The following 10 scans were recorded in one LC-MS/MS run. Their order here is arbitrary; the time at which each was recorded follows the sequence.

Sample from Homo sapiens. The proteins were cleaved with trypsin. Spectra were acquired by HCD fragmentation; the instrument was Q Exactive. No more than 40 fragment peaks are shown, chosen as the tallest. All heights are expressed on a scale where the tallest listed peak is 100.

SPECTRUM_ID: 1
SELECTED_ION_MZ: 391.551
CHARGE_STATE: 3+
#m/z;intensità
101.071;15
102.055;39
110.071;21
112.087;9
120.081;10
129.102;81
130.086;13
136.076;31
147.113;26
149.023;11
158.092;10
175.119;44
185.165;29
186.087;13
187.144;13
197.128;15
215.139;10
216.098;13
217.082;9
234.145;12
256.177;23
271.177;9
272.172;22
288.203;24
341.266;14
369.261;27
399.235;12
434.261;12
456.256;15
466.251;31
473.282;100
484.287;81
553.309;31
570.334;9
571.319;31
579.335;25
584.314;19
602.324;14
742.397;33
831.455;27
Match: RVLDSEGQLR
How sure: 0.99
Identified fragments:
| m/z | ion |
|---|---|
| 101.071 | imm(Q) |
| 102.055 | imm(E) |
| 112.087 | imm(R-NH3) |
| 120.081 | b(2)-NH3++ |
| 158.092 | y(1)-NH3 |
| 175.119 | y(1) |
| 186.087 | internal GQ |
| 217.082 | internal SE |
| 256.177 | b(2) |
| 271.177 | y(2)-NH3 |
| 288.203 | y(2) |
| 341.266 | a(3) |
| 369.261 | b(3) |
| 399.235 | y(3)-NH3 |
| 456.256 | y(4)-NH3 |
| 473.282 | y(4) |
| 484.287 | b(4) |
| 553.309 | b(5)-H2O |
| 571.319 | b(5) |
| 584.314 | y(5)-H2O |
| 602.324 | y(5) |
RT: 14.8 min

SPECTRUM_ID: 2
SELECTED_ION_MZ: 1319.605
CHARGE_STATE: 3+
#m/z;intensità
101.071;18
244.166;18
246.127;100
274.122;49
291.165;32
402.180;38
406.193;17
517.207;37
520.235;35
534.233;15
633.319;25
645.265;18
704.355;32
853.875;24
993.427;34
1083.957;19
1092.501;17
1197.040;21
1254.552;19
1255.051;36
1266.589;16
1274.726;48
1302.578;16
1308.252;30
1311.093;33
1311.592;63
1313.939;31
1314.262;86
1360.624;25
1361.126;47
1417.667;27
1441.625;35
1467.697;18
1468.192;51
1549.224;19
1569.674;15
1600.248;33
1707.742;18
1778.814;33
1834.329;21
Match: C(+57.02)LQDQNTYTLVIDKVNTEDHQGEYVC(+57.02)EALNDSGK
How sure: 0.99
Identified fragments:
| m/z | ion |
|---|---|
| 101.071 | imm(Q) |
| 246.127 | a(2) |
| 274.122 | b(2) |
| 291.165 | y(3) |
| 402.180 | b(3) |
| 406.193 | y(4) |
| 517.207 | b(4) |
| 520.235 | y(5) |
| 633.319 | y(6) |
| 645.265 | b(5) |
| 704.355 | y(7) |
| 853.875 | y(15)++ |
| 993.427 | y(9) |
| 1092.501 | y(10) |
| 1197.040 | y(21)++ |
| 1254.552 | y(22)++ |
| 1255.051 | y(22)++ isotope |
| 1302.578 | y(23)-NH3++ |
| 1311.093 | y(23)++ |
| 1311.592 | y(23)++ isotope |
| 1360.624 | y(24)++ |
| 1361.126 | y(24)++ isotope |
| 1441.625 | y(13) |
| 1467.697 | y(26)++ |
| 1468.192 | y(26)++ isotope |
| 1549.224 | y(27)++ |
| 1569.674 | y(14) |
RT: 51.6 min

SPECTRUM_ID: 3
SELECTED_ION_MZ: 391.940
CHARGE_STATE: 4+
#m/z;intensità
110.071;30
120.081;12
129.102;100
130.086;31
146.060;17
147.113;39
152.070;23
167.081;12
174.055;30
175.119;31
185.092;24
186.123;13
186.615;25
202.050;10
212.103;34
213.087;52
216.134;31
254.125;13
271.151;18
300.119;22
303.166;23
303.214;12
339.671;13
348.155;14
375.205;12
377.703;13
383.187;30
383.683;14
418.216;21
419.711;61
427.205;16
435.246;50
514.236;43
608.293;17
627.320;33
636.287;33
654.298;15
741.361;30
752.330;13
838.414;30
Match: SKSPDPDPNLSHDR
How sure: 0.99
Identified fragments:
| m/z | ion |
|---|---|
| 110.071 | imm(H) |
| 175.119 | y(1) |
| 216.134 | b(2) |
| 300.119 | internal SPD |
| 303.166 | b(3) |
| 419.711 | y(7)++ |
| 427.205 | y(3) |
| 514.236 | y(4) |
| 627.320 | y(5) |
| 741.361 | y(6) |
| 838.414 | y(7) |
RT: 11.4 min

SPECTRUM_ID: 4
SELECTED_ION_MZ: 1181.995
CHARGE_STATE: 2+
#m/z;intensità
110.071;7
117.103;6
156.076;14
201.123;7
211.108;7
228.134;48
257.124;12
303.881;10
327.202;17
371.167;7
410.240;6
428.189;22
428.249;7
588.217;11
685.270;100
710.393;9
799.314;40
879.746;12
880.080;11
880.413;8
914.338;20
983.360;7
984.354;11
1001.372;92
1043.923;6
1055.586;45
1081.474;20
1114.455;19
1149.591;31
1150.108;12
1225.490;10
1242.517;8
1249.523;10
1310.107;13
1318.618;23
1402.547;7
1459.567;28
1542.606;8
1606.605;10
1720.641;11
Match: VQVTSQNM(+15.99)GC(+57.02)QISDNPC(+57.02)GNTH
How sure: 0.99
Identified fragments:
| m/z | ion |
|---|---|
| 110.071 | imm(H) |
| 156.076 | y(1) |
| 201.123 | internal VT |
| 211.108 | b(2)-NH3 |
| 228.134 | b(2) |
| 257.124 | y(2) |
| 327.202 | b(3) |
| 371.167 | y(3) |
| 410.240 | b(4)-H2O |
| 428.189 | y(4) |
| 428.249 | b(4) |
| 588.217 | y(5) |
| 685.270 | y(6) |
| 799.314 | y(7) |
| 914.338 | y(8) |
| 983.360 | y(9)-H2O |
| 984.354 | y(9)-NH3 |
| 1001.372 | y(9) |
| 1114.455 | y(10) |
| 1225.490 | y(11)-NH3 |
| 1242.517 | y(11) |
| 1249.523 | b(11) |
| 1402.547 | y(12) |
| 1459.567 | y(13) |
| 1542.606 | y(14)-CH4SO |
| 1606.605 | y(14) |
| 1720.641 | y(15) |
RT: 23.0 min

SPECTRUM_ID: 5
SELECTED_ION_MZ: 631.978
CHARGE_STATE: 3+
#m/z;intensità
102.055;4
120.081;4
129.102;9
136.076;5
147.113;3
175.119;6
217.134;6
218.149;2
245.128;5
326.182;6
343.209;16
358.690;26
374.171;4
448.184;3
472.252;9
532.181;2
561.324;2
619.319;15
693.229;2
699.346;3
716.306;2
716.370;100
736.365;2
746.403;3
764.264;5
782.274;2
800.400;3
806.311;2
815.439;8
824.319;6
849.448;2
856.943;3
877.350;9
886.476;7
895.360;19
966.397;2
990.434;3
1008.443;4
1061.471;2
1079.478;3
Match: LSYC(+57.02)GGGEALAVPFEPAR
How sure: 0.99
Identified fragments:
| m/z | ion |
|---|---|
| 102.055 | imm(E) |
| 120.081 | imm(F) |
| 136.076 | imm(Y) |
| 175.119 | y(1) |
| 217.134 | internal PF-CO |
| 245.128 | internal PF |
| 326.182 | y(3)-NH3 |
| 343.209 | y(3) |
| 358.690 | y(6)++ |
| 374.171 | internal PFE |
| 472.252 | y(4) |
| 619.319 | y(5) |
| 699.346 | y(6)-NH3 |
| 716.370 | y(6) |
| 806.311 | b(8)-H2O |
| 815.439 | y(7) |
| 824.319 | b(8) |
| 877.350 | b(9)-H2O |
| 886.476 | y(8) |
| 895.360 | b(9) |
| 990.434 | b(10)-H2O |
| 1008.443 | b(10) |
| 1061.471 | b(11)-H2O |
| 1079.478 | b(11) |
RT: 50.1 min

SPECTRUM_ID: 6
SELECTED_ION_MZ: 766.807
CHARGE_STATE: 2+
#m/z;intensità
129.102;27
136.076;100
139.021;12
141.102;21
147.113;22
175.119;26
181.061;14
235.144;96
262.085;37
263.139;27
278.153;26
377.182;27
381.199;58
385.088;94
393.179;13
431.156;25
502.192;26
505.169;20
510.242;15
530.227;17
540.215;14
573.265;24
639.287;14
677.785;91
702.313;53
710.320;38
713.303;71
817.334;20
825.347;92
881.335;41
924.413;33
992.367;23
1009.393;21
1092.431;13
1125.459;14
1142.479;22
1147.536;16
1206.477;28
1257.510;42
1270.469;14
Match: YVNM(+15.99)QDPEM(+15.99)DMK
How sure: 0.99
Identified fragments:
| m/z | ion |
|---|---|
| 129.102 | y(1)-H2O |
| 136.076 | imm(Y) |
| 147.113 | y(1) |
| 235.144 | a(2) |
| 263.139 | b(2) |
| 278.153 | y(2) |
| 377.182 | b(3) |
| 393.179 | y(3) |
| 505.169 | internal NM(+15.99)QD |
| 540.215 | y(4) |
| 702.313 | y(6)-CH4SO |
| 817.334 | y(7)-CH4SO |
| 881.335 | y(7) |
| 992.367 | y(8)-NH3 |
| 1009.393 | y(8) |
| 1092.431 | y(9)-CH4SO |
| 1206.477 | y(10)-CH4SO |
| 1270.469 | y(10) |
RT: 18.7 min

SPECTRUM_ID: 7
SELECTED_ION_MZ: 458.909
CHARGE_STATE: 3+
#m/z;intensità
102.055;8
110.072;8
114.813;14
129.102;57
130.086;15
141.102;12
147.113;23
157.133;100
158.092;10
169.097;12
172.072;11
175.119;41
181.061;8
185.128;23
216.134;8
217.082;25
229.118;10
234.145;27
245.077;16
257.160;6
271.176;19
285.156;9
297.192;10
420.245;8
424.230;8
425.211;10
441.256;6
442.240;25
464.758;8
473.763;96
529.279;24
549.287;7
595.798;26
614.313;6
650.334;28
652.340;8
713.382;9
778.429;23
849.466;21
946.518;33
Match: ALDEPAKTESVSK
How sure: 0.99
Identified fragments:
| m/z | ion |
|---|---|
| 102.055 | imm(E) |
| 129.102 | y(1)-H2O |
| 130.086 | y(1)-NH3 |
| 141.102 | internal PA-CO |
| 147.113 | y(1) |
| 157.133 | a(2) |
| 169.097 | internal PA |
| 185.128 | b(2) |
| 216.134 | y(2)-H2O |
| 217.082 | internal ES |
| 229.118 | internal LD |
| 234.145 | y(2) |
| 245.077 | internal DE |
| 297.192 | internal PAK |
| 420.245 | y(4) |
| 464.758 | y(9)-H2O++ |
| 473.763 | y(9)++ |
| 529.279 | y(10)-H2O++ |
| 549.287 | y(5) |
| 595.798 | y(11)++ |
| 614.313 | internal PAKTES |
| 650.334 | y(6) |
| 652.340 | y(12)++ |
| 778.429 | y(7) |
| 849.466 | y(8) |
| 946.518 | y(9) |
RT: 12.4 min

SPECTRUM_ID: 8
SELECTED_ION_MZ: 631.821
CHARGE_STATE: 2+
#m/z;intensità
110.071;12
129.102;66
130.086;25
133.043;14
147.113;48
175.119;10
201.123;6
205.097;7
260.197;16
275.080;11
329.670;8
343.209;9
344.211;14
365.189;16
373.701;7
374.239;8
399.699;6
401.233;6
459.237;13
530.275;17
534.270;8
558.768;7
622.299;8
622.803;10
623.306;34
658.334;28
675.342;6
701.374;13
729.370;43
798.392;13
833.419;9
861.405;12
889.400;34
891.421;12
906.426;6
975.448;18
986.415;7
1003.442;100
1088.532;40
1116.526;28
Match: RLMEQAC(+57.02)NIK
How sure: 0.99
Identified fragments:
| m/z | ion |
|---|---|
| 129.102 | y(1)-H2O |
| 130.086 | y(1)-NH3 |
| 133.043 | imm(C(cam)) |
| 147.113 | y(1) |
| 260.197 | y(2) |
| 275.080 | internal C(+57.02)N |
| 329.670 | b(5)++ |
| 365.189 | b(6)++ |
| 374.239 | y(3) |
| 401.233 | b(3) |
| 530.275 | b(4) |
| 534.270 | y(4) |
| 558.768 | b(9)++ |
| 623.306 | prec-NH3++ |
| 658.334 | b(5) |
| 701.374 | a(6) |
| 729.370 | b(6) |
| 861.405 | a(7) |
| 889.400 | b(7) |
| 975.448 | a(8) |
| 986.415 | b(8)-NH3 |
| 1003.442 | b(8) |
| 1088.532 | a(9) |
| 1116.526 | b(9) |
RT: 15.7 min

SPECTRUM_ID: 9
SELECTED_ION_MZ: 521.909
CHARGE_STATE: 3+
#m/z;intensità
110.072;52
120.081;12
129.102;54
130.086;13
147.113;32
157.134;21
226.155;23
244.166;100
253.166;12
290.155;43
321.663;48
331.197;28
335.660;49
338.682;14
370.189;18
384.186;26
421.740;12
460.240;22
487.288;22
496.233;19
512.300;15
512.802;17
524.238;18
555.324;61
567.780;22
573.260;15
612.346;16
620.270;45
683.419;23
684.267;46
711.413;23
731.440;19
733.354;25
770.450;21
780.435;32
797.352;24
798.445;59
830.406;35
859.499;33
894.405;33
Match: HKFC(+57.02)PPLC(+57.02)TM(+15.99)EK
How sure: 0.99
Identified fragments:
| m/z | ion |
|---|---|
| 110.072 | imm(H) |
| 120.081 | imm(F) |
| 129.102 | y(1)-H2O |
| 130.086 | y(1)-NH3 |
| 147.113 | y(1) |
| 335.660 | b(5)++ |
| 384.186 | b(6)++ |
| 460.240 | y(4)-CH4SO |
| 496.233 | y(8)++ |
| 524.238 | y(4) |
| 573.260 | b(4) |
| 620.270 | y(5)-CH4SO |
| 684.267 | y(5) |
| 733.354 | y(6)-CH4SO |
| 797.352 | y(6) |
| 830.406 | y(7)-CH4SO |
| 894.405 | y(7) |
RT: 16.7 min

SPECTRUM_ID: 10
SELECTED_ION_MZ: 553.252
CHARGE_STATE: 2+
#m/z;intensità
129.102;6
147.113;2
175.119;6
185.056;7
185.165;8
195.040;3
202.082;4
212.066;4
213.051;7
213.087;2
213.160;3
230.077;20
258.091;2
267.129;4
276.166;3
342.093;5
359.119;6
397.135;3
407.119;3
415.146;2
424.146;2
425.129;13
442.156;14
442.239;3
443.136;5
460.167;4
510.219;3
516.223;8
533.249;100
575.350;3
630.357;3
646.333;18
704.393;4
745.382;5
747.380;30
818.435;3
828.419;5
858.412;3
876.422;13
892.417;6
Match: DNETIPC(+57.02)TR
How sure: 0.99
Identified fragments:
| m/z | ion |
|---|---|
| 175.119 | y(1) |
| 202.082 | a(2) |
| 212.066 | b(2)-H2O |
| 213.051 | b(2)-NH3 |
| 230.077 | b(2) |
| 258.091 | internal PC(+57.02) |
| 267.129 | y(4)++ |
| 276.166 | y(2) |
| 342.093 | b(3)-NH3 |
| 359.119 | b(3) |
| 442.156 | b(4)-H2O |
| 443.136 | b(4)-NH3 |
| 460.167 | b(4) |
| 516.223 | y(4)-NH3 |
| 533.249 | y(4) |
| 646.333 | y(5) |
| 747.380 | y(6) |
| 858.412 | y(7)-H2O |
| 876.422 | y(7) |
RT: 16.4 min